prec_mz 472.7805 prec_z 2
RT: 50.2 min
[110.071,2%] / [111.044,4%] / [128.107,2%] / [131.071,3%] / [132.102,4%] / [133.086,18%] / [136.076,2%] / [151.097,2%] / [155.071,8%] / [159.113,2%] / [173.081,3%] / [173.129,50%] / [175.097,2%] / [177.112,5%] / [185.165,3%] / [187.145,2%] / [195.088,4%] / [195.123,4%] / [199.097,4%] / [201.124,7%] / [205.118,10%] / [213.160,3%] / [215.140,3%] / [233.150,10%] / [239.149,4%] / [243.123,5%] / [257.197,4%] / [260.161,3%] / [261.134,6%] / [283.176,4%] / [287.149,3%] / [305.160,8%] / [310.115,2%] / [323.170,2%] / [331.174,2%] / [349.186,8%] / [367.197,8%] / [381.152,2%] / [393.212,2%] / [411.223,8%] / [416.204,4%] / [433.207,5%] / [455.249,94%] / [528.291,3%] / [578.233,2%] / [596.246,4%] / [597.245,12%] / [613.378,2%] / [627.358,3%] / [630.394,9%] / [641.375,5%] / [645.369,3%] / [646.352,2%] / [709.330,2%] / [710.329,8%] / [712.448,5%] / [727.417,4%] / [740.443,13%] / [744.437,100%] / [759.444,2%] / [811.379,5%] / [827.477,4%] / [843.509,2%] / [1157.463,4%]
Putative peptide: TVNGRLVSV
Posterior probability: 99%
Mods: none
Formula: C40H73N13O13
Monoisotopic mass: 943.5451 Da
Precursor error: +1.4 ppm
Matched intensity: 41%
Bond coverage: 7 of 8
Source protein: von Willebrand factor (VWF, P04275)
Taxon: Homo sapiens
Measured neutral mass: 943.546 Da
Order taken from the database: G4-R5
Identified fragments:
ion	m/z
y7	744.437
a2	173.129
b7	740.443
y2	205.118
y6	630.394
b2	201.124
a7	712.448
b6	641.375
b8	827.477
y7-NH3	727.417
b5	528.291
y8	843.509
a6	613.378
Further peaks fit a co-eluting peptide: GHDASQITL (2+), giving y1 132.102, b2 195.088, y2 233.150, b3 310.115, b4 381.152, b6 596.246, b7 709.330

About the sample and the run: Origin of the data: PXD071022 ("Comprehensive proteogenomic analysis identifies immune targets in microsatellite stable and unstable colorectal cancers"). The sample was taken from Homo sapiens. Recorded for this sample: material: primary tumor tissue (colon); clinical group: colorectal adenocarcinoma; extract: HLA class I peptides (W6/32 immunoprecipitation). A protease was not used on the sample before the peptides were measured. The mass spectrometer used for acquisition was Orbitrap Ascend.